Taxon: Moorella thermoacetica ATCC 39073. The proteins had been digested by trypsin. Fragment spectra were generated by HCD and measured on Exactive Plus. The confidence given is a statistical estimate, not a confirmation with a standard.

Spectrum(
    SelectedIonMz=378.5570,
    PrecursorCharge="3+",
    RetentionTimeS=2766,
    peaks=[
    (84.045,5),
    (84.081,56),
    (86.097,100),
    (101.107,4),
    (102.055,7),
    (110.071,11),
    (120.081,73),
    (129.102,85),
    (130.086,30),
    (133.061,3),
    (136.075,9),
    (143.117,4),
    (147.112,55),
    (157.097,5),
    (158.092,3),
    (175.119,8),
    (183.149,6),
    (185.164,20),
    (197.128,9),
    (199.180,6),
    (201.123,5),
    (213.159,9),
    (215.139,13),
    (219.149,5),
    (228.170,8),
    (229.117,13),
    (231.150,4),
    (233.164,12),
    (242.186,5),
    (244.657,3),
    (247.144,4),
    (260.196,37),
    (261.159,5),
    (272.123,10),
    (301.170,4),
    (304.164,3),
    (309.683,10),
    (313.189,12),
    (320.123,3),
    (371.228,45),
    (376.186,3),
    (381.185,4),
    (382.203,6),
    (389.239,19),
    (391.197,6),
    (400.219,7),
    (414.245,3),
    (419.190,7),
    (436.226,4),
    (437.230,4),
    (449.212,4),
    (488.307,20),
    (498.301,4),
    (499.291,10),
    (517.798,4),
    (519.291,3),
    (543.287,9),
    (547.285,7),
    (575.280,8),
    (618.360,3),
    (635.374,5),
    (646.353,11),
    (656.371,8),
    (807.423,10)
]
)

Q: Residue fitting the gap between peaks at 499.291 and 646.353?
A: Peak-to-peak difference 147.062; matches phenylalanine (F), residue mass 147.068.

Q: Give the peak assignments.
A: imm. E-H2O = 84.045, imm. K-NH3 = 84.081, imm. L/I = 86.097, imm. K = 101.107, imm. E = 102.055, imm. F = 120.081, y1-H2O = 129.102, y1-NH3 = 130.086, y1 = 147.112, int. VG = 157.097, int. VE-CO = 201.123, int. FV-CO = 219.149, b2 = 228.170, int. VE = 229.117, y2-H2O = 242.186, y4²⁺ = 244.657, int. FV = 247.144, y2 = 260.196, int. VGD = 272.123, int. GDF = 320.123, y3-H2O = 371.228, int. FVE = 376.186, y3 = 389.239, int. KVGD = 400.219, int. VGDF = 419.190, y4 = 488.307, b5 = 499.291, y9²⁺ = 517.798, a6 = 618.360, y5 = 635.374, b6 = 646.353, y7 = 807.423

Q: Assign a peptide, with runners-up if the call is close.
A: VKVGDFVEIK
Chance of being right: 99%

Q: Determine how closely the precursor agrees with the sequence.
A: The expected m/z is 378.5570, making the error 0.0 ppm.

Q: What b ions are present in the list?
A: b2, b5 and b6.

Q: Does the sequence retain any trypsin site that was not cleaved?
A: No cut occurred after K2, so the count is 1.